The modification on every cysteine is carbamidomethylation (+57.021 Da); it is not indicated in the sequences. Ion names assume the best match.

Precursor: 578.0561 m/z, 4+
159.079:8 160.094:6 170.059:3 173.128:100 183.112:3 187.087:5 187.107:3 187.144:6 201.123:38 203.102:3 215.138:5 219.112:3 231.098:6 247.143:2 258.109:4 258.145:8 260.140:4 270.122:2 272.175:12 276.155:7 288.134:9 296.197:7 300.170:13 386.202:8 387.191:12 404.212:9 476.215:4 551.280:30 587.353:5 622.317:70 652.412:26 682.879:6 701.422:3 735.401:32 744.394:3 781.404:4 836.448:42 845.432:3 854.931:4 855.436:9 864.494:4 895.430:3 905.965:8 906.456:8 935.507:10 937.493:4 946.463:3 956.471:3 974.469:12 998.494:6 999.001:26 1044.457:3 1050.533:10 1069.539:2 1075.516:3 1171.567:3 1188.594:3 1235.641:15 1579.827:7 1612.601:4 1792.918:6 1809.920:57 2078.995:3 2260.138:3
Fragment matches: 276.155 = y2 +EK | 404.212 = y3 +Q | 551.280 = y4 +F | 622.317 = y5 +A | 735.401 = y6 +I | 836.448 = y7 +T | 935.507 = y8 +V | 1050.533 = y9 +D | 1235.641 = y11 +GK | 1579.827 = y14 +TDK | 854.931 = y15++ +E | 1809.920 = y16 +T | 998.494 = y17++ +W | 201.123 = b2 +IS | 946.463 = b8 | 258.145 = y2-H2O | 386.202 = y3-H2O | 387.191 = y3-NH3 | 781.404 = y14-H2O++ | 183.112 = b2-H2O | 296.197 = b3-H2O | 173.128 = a2 | 187.144 = internal TI-CO | 203.102 = internal TE-CO | 215.138 = internal TI | 219.112 = internal AF | 231.098 = internal TE | 258.109 = internal QE | 260.140 = internal WT-CO | 270.122 = internal WT-H2O | 272.175 = internal IW-CO | 288.134 = internal WT | 300.170 = internal IW | 476.215 = internal AFQE
First choice: ISIWTETDKGKDVTIAFQEK, 99%
Mods: none | Chemical formula: C104H165N25O34 | Bonds covered: 15 of 19 | Source protein: J domain-containing protein (SMACR_07415, A0A8S8ZLT3) | Position in protein: 283-302 | Organism: Sordaria macrospora | Residues whose order the peaks leave open: I1-S2, T7-D8, G10-K11, E19-K20

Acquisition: The sample under study is from Sordaria macrospora. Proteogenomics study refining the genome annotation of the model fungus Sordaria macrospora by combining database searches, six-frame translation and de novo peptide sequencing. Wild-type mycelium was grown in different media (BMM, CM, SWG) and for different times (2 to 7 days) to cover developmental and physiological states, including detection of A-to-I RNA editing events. The peptides come from proteins digested with trypsin.